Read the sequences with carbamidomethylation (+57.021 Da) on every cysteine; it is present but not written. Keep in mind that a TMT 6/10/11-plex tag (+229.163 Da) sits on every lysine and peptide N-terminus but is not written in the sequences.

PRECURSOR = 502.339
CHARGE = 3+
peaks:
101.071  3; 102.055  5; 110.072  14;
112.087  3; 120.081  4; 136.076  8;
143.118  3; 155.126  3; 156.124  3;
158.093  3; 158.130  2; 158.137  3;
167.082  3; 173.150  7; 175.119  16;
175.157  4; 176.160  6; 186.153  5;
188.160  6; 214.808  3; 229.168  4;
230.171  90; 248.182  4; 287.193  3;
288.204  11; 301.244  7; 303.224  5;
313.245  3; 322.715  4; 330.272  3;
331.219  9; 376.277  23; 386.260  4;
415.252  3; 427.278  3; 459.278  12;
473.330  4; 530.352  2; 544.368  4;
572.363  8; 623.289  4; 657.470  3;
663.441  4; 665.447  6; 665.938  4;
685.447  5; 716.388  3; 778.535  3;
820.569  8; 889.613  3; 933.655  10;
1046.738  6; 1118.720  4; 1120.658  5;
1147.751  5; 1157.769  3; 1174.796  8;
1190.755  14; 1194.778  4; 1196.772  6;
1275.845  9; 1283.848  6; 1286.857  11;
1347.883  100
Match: TQIISKK
Match confidence: very high, 98%
Close rivals: none close
Mods: only the fixed ones
Chemical formula: C60[13C]12H128N13[15N]3O17
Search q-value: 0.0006
From protein: 26S proteasome non-ATPase regulatory subunit 12 (PSMD12, O00232)
Residues: 202-208
Order not fixed by the main ion series: S5-K6
Annotation: y1 at 376.277, y3 at 820.569, y4 at 933.655, y5 at 1046.738, y6 at 1174.796, b1 at 331.219, b2 at 459.278, b3 at 572.363, b4 at 685.447, y6-17 at 1157.769, a1 at 303.224, a3 at 544.368, immonium Q at 101.071, whole tag at 230.171

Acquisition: organism=Homo sapiens. Experimental condition: strain: iPSC line with NKX2-1 GFP and SFTPC tdTomato reporters; material: iPSC-derived alveolar epithelial type 2 cells; genotype: doxycycline-inducible KRAS G12D in AAVS1; extract: whole proteome; tmt mix: doxycycline vs vehicle. The protease used was trypsin. Spectra from Q Exactive HF-X. Multiply charged fragments may be listed at their singly charged m/z, since the data were charge-deconvoluted.